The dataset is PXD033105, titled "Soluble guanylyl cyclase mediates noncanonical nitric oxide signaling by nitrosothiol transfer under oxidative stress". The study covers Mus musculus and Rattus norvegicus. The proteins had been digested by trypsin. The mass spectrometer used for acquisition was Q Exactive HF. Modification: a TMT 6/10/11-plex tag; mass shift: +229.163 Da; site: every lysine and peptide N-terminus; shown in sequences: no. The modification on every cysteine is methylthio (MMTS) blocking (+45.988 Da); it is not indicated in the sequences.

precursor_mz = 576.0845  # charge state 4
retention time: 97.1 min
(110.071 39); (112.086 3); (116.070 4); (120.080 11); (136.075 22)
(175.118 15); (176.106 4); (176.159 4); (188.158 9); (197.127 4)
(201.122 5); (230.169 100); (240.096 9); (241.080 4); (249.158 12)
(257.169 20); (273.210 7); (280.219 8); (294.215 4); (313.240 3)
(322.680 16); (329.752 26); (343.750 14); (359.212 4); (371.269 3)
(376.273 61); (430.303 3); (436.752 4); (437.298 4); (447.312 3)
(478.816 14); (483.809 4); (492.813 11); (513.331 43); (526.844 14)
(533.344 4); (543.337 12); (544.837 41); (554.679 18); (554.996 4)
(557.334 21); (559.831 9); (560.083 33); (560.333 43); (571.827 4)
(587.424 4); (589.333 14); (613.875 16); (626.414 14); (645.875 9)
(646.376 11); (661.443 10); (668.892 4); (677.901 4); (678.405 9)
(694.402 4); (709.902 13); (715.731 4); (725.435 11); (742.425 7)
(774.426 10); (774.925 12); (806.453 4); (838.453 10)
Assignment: KVM(+15.99)SQEIQEQLHK
Confidence: 0.99
Next best: nothing close
PTMs: oxidation on M3
Chemical formula: C92[13C]12H176N23[15N]3O29S
Monoisotopic mass: 2300.3131 Da
Explained intensity: 53%
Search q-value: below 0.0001
Residues the ladder does not order: M3-E6
Peak annotations: 110.07 H immonium; 230.17 cleaved tag; 257.17 y(2)(2+); 294.22 b(1)(2+); 343.75 b(2)(2+); 376.27 y(1); 513.33 y(2); 560.08 p-64(4+); 560.33 p-64(4+)+i; 571.83 p-17(4+); 587.42 b(1); 589.33 b(6)(2+); 626.41 y(3); 645.88 b(7)(2+); 646.38 b(7)(2+)+i; 709.90 b(8)(2+); 774.43 b(9)(2+); 774.93 b(9)(2+)+i; 838.45 b(10)(2+)